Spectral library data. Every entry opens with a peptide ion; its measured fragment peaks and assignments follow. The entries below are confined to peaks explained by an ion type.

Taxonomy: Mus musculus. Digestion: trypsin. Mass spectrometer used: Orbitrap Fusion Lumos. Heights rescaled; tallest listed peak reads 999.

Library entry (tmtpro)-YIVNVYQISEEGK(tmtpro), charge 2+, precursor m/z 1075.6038
136.08 : 47 immonium Y
305.21 : 195 tag ion
440.28 : 244 a1
451.32 : 199 y1
468.28 : 999 b1
508.34 : 420 y2
553.36 : 134 a2
581.36 : 751 b2
637.38 : 274 y3
652.43 : 72 a3
680.43 : 502 b3
766.42 : 193 y4
794.47 : 781 b4
835.45 : 51 y5-H2O
853.46 : 797 y5
865.54 : 130 a5
893.54 : 730 b5
966.54 : 370 y6
1056.60 : 329 b6
1094.60 : 284 y7
1184.66 : 389 b7
1239.65 : 48 y8-H2O
1257.66 : 536 y8
1280.71 : 54 b8-NH3
1297.74 : 161 b8
1356.73 : 152 y9
1470.77 : 306 y10
1495.80 : 58 b10-H2O
1569.84 : 183 y11
1682.91 : 75 y12
Estimated confidence: 99%

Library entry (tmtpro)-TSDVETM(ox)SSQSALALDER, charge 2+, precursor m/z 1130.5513
175.12 : 165 y1
304.16 : 999 y2
305.21 : 76 tag ion
406.26 : 198 b1
493.30 : 118 b2
532.27 : 84 y4
608.32 : 413 b3
707.39 : 153 b4
836.43 : 288 b5
1002.53 : 90 y9
1089.55 : 317 y10
1176.58 : 101 y11
1360.67 : 150 y13-CH4SO
1489.71 : 155 y14-CH4SO
1588.79 : 225 y15-CH4SO
Estimated confidence: 99%

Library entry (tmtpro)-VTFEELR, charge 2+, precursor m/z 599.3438
112.09 : 40 immonium R-NH3
120.08 : 60 immonium F
158.09 : 129 y1-NH3
175.12 : 665 y1
221.13 : 32 int. TF-CO
241.08 : 16 int. EE-H2O
249.12 : 41 int. TF
259.09 : 37 int. EE
271.18 : 160 y2-NH3
277.12 : 46 int. FE
288.20 : 999 y2
305.21 : 126 tag ion
376.29 : 125 a1
378.17 : 54 int. TFE
399.23 : 13 y3-H2O
400.22 : 30 y3-NH3
404.28 : 283 b1
406.16 : 28 int. FEE
417.25 : 214 y3
487.32 : 40 b2-H2O
505.33 : 176 b2
507.21 : 62 int. TFEE
546.29 : 37 y4
624.40 : 38 a3
634.39 : 33 b3-H2O
652.40 : 186 b3
676.33 : 19 y5-NH3
693.36 : 45 y5
753.44 : 47 a4
781.44 : 346 b4
794.40 : 184 y6
882.49 : 88 a5
892.48 : 20 b5-H2O
910.48 : 590 b5
Estimated confidence: 99%

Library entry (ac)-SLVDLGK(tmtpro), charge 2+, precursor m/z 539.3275
185.16 : 66 int. LV-CO
201.12 : 35 int. DL-CO
213.16 : 45 int. LV
215.10 : 42 int. VD
215.14 : 13 a2
225.12 : 761 b2-H2O
229.12 : 12 int. DL
243.13 : 290 b2
305.21 : 60 tag ion
314.21 : 87 a3
324.19 : 17 b3-H2O
328.19 : 273 int. LVD
342.20 : 263 b3
439.22 : 33 b4-H2O
451.32 : 220 y1
457.23 : 78 b4
508.34 : 999 y2
621.42 : 296 y3
718.44 : 42 y4-H2O
736.45 : 456 y4
835.52 : 29 y5
Estimated confidence: 99%